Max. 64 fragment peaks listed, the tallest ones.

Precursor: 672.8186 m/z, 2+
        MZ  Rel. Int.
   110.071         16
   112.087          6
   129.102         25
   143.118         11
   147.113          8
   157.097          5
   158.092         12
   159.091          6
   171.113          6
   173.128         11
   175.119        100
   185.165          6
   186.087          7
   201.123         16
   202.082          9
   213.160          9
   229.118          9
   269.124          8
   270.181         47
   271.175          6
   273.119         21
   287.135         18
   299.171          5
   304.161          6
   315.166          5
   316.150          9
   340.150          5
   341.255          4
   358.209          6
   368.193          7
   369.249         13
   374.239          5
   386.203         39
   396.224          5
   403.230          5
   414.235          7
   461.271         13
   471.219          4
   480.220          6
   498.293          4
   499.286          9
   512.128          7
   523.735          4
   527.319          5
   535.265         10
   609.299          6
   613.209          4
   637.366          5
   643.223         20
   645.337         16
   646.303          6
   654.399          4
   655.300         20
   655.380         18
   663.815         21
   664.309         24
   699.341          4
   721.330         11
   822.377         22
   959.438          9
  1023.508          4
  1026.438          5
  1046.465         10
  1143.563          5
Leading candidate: QGLSHTADMQTR
Assignment confidence: confident, 99%
Other possibilities: -
Modifications: none | Calculated mass: 1343.6252 Da | Precursor mass error: -1.9 ppm | Bonds covered: 7 of 11 | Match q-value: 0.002 | Protein: Phospholipid-transporting ATPase IB (ATP8A2, C7EXK4) | Protein positions: 177-188 | Order not shown by the fragments: Q1-G2, A7-D8, M9-T11
What each peak is:
ion	m/z
imm. H	110.071
imm. R-NH3	112.087
internal GL-CO	143.118
a2	158.092
internal GL	171.113
internal LS-CO	173.128
y1	175.119
b2	186.087
internal LS	201.123
a3	271.175
b3	299.171
a4	358.209
b4-H2O	368.193
b4	386.203
y8++	480.220
y9++	523.735
y4	535.265
precursor-H2O++	663.815
precursor-NH3++	664.309
y6	721.330
y7	822.377
y8	959.438
y9	1046.465

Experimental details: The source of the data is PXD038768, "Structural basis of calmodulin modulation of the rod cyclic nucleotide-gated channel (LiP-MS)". Derived from Bos taurus. Conditions of this sample: material: rod outer segment membranes. Digestion: trypsin. Fragmentation was carried out by HCD, with Orbitrap Exploris 480 as the instrument.